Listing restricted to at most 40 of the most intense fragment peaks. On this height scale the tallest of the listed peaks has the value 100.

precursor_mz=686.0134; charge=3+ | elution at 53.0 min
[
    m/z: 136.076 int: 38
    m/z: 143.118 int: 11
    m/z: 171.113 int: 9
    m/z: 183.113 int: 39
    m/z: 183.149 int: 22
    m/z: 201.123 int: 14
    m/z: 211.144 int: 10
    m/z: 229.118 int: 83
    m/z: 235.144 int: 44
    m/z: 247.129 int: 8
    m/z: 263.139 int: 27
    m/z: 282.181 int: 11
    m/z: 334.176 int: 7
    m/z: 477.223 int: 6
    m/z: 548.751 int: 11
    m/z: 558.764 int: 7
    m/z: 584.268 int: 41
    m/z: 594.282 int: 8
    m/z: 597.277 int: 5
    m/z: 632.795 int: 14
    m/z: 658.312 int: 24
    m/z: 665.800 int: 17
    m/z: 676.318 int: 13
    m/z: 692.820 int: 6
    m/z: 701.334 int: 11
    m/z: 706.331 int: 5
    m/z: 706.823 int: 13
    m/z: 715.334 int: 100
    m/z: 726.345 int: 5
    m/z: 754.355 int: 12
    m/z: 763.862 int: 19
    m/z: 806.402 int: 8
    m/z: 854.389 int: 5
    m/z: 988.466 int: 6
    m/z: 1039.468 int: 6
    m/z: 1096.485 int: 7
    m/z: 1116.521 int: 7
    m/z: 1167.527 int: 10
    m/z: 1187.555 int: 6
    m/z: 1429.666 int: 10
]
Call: VYAGPEHPHQAQNPIAVEV (0.99)
PTMs: none
Molecular formula: C92H138N26O28
Calculated mass: 2055.0174 Da
Explained intensity: 71%
Bond coverage: 10 of 18
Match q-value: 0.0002
Source protein: Large ribosomal subunit protein uL13 (rplM, Q73PE7)
Protein's organism: Treponema denticola
Annotated peaks:
[
    m/z: 136.076 int: 38 assignment: Imm-Y
    m/z: 143.118 int: 11 assignment: internal AV-CO
    m/z: 171.113 int: 9 assignment: internal AV
    m/z: 183.113 int: 39 assignment: n/a
    m/z: 183.149 int: 22 assignment: internal PI-CO
    m/z: 201.123 int: 14 assignment: n/a
    m/z: 211.144 int: 10 assignment: internal PI
    m/z: 229.118 int: 83 assignment: y_2-H2O
    m/z: 235.144 int: 44 assignment: a_2
    m/z: 247.129 int: 8 assignment: y_2
    m/z: 263.139 int: 27 assignment: b_2
    m/z: 282.181 int: 11 assignment: internal PIA
    m/z: 334.176 int: 7 assignment: b_3
    m/z: 477.223 int: 6 assignment: n/a
    m/z: 548.751 int: 11 assignment: n/a
    m/z: 558.764 int: 7 assignment: b_10^2
    m/z: 584.268 int: 41 assignment: n/a
    m/z: 594.282 int: 8 assignment: b_11^2
    m/z: 597.277 int: 5 assignment: n/a
    m/z: 632.795 int: 14 assignment: n/a
    m/z: 658.312 int: 24 assignment: b_12^2
    m/z: 665.800 int: 17 assignment: n/a
    m/z: 676.318 int: 13 assignment: internal PHQAQN
    m/z: 692.820 int: 6 assignment: n/a
    m/z: 701.334 int: 11 assignment: n/a
    m/z: 706.331 int: 5 assignment: b_13-H2O^2
    m/z: 706.823 int: 13 assignment: b_13-NH3^2
    m/z: 715.334 int: 100 assignment: b_13^2
    m/z: 726.345 int: 5 assignment: n/a
    m/z: 754.355 int: 12 assignment: b_7
    m/z: 763.862 int: 19 assignment: b_14^2
    m/z: 806.402 int: 8 assignment: n/a
    m/z: 854.389 int: 5 assignment: n/a
    m/z: 988.466 int: 6 assignment: b_9
    m/z: 1039.468 int: 6 assignment: n/a
    m/z: 1096.485 int: 7 assignment: n/a
    m/z: 1116.521 int: 7 assignment: b_10
    m/z: 1167.527 int: 10 assignment: n/a
    m/z: 1187.555 int: 6 assignment: b_11
    m/z: 1429.666 int: 10 assignment: b_13
]

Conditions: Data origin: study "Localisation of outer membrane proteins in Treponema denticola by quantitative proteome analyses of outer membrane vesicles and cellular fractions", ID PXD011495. This one is from Treponema denticola ATCC 35405. The proteins underwent trypsin digestion. Spectra were acquired on Q Exactive.